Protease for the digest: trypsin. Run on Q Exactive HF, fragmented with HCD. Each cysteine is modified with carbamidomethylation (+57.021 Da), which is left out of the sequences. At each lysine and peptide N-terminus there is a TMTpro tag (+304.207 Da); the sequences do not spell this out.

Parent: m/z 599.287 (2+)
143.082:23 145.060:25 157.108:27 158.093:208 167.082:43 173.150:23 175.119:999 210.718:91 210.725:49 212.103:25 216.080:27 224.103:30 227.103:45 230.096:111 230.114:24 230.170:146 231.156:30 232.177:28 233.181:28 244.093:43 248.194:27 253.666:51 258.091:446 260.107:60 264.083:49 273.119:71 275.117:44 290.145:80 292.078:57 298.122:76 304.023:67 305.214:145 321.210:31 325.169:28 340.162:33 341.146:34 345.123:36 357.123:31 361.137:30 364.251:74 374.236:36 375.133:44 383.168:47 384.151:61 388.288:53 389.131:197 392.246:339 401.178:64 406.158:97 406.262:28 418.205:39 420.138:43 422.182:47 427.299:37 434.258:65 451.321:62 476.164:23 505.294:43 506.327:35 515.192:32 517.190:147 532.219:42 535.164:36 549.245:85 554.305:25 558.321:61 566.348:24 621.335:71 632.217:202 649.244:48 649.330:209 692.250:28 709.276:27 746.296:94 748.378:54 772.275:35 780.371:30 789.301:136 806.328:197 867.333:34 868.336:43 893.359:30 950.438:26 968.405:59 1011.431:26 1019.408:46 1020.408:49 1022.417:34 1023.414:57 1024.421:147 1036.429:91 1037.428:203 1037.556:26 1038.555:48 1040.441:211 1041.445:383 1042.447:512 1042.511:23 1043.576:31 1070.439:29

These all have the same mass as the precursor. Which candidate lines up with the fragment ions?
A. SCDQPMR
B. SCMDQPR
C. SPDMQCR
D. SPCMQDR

Best fit: D

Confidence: 0.99
Ion assignments: 175.119 -> y1, 392.246 -> b1, 649.330 -> b3, 158.093 -> y1-NH3, 632.217 -> internal PCMQD, 806.328 -> y6, 389.131 -> internal PCM, 517.190 -> internal PCMQ, 305.214 -> cleaved tag, 789.301 -> y6-NH3, 549.245 -> y4, 290.145 -> y2, 364.251 -> a1, 621.335 -> a3, 273.119 -> y2-NH3, 401.178 -> y3-NH3, 375.133 -> internal MQD, 420.138 -> internal CMQ, 532.219 -> y4-NH3, 418.205 -> y3, 535.164 -> internal CMQD, 780.371 -> b4, 692.250 -> y5-NH3, 709.276 -> y5, 157.108 -> y1-H2O